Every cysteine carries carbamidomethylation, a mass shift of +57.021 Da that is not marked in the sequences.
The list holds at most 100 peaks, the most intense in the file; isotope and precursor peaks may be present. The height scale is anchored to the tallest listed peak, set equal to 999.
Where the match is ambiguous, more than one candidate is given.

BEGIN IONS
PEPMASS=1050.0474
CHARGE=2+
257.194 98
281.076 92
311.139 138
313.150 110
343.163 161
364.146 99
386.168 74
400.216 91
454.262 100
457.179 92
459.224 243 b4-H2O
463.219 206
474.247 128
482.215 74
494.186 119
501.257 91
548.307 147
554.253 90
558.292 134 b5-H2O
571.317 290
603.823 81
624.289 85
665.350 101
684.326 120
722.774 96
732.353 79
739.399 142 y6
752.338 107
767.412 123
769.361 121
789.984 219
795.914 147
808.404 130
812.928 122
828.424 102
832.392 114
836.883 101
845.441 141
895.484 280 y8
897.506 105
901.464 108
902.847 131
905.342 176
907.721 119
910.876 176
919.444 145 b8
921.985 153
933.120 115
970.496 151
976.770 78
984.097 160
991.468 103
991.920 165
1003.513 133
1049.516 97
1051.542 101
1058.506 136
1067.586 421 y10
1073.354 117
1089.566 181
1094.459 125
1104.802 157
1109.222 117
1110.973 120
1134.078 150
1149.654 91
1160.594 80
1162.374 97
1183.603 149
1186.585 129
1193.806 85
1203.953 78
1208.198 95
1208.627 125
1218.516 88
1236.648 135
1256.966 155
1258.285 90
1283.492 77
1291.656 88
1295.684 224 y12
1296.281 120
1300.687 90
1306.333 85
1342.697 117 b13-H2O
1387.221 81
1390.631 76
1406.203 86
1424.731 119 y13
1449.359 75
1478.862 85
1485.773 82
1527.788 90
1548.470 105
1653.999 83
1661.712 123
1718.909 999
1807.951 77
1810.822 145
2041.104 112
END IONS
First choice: IESFVVEDIATGVQTLYSK
Match confidence: strong
Modified residues: none | Molecular formula: C95H151N21O32 | Monoisotopic mass: 2098.0834 Da | Precursor mass error: -1.5 ppm | Matched intensity: 14% | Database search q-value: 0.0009 | Taxon: Homo sapiens | Measured neutral mass: 2098.080 Da | Order not fixed by the main ion series: I1-V6, A10-T11, G12-V13, Q14-K19

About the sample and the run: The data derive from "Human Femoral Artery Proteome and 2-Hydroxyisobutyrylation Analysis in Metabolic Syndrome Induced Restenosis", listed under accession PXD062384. Species of origin: Homo sapiens. Cleavage enzyme: trypsin. Data acquired on timsTOF Pro. Fragment peaks have been charge-reduced to 1+ wherever their charge could be determined.